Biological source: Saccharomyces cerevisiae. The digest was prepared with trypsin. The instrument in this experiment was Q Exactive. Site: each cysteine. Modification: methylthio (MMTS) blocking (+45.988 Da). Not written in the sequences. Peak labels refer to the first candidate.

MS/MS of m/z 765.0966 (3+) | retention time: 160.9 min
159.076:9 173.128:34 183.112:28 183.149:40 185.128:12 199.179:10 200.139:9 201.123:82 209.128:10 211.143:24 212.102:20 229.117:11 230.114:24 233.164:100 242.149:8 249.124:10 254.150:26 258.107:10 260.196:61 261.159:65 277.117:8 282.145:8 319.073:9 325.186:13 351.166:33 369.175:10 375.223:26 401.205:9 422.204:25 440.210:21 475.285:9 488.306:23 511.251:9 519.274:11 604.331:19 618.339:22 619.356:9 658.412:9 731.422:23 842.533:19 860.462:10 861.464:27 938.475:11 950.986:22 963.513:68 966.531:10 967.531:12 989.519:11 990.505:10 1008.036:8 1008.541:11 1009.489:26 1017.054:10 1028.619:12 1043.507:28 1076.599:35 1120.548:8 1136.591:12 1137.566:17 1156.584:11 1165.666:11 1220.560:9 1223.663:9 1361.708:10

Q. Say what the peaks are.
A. 260.196 y2, 375.223 y3, 488.306 y4, 658.412 y6, 842.533 y8, 1028.619 y9, 1165.666 y10, 861.464 y15(2+), 966.531 y17(2+), 1017.054 y18(2+), 261.159 b2, 618.339 y11-NH3(2+), 1008.541 b18-H2O(2+), 233.164 a2, 242.149 int ALG, 325.186 int PIN

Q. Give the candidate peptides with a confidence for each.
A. IFTPINLNQSHWALGIIDLK
ID confidence: almost certain
Could also be: none